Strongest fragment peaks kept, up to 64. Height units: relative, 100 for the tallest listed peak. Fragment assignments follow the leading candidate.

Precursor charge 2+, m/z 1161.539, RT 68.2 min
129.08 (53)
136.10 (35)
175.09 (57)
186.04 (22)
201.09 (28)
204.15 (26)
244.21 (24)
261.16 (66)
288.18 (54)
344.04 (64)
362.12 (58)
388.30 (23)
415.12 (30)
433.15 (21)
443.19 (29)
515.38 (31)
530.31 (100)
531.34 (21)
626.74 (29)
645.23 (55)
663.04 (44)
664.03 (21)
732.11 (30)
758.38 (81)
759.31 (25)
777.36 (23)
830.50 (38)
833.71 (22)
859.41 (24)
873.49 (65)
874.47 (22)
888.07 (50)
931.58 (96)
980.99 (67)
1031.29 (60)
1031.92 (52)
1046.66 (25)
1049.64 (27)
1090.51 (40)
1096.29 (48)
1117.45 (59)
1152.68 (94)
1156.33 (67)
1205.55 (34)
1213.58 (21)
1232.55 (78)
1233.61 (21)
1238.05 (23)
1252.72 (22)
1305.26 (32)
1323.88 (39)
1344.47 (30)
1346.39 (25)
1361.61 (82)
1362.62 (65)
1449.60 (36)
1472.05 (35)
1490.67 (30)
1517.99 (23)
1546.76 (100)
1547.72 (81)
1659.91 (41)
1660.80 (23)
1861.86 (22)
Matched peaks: 175.09 y1; 288.18 y2; 530.31 y4; 758.38 y6; 873.49 y7; 1117.45 y9; 1232.55 y10; 1361.61 y11; 1546.76 y13; 1659.91 y14; 830.50 y14++; 888.07 y15++; 1861.86 y16; 931.58 y16++; 980.99 y17++; 1096.29 y19++; 261.16 b2; 362.12 b3; 1090.51 b10; 1205.55 b11; 1449.60 b13; 344.04 b3-H2O; 443.19 b4-H2O; 433.15 a4; 645.23 b6-H2O or y5; 1152.68 prec-H2O++; 531.34 y4 M+1; 759.31 y6 M+1; 874.47 y7 M+1; 1233.61 y10 M+1; 1362.62 y11 M+1; 1547.72 y13 M+1; 1660.80 y14 M+1
Candidates, best first:
1. METVSDLGKEDEDDLDLELR | 99%
Modified residues: none
Elemental formula: C95H156N24O41S
Calculated mass: 2321.0581 Da
Explained intensity: 65%
Bonds covered: 15 of 19
Protein's organism: Xenopus laevis
Observed mass: 2321.063 Da

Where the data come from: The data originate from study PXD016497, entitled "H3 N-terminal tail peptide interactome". The biological material was derived from Xenopus laevis. The digesting enzyme was trypsin. The instrument in this experiment was Orbitrap Fusion; ions were fragmented by HCD. MS2 resolution: low (0.5 m/z tolerance).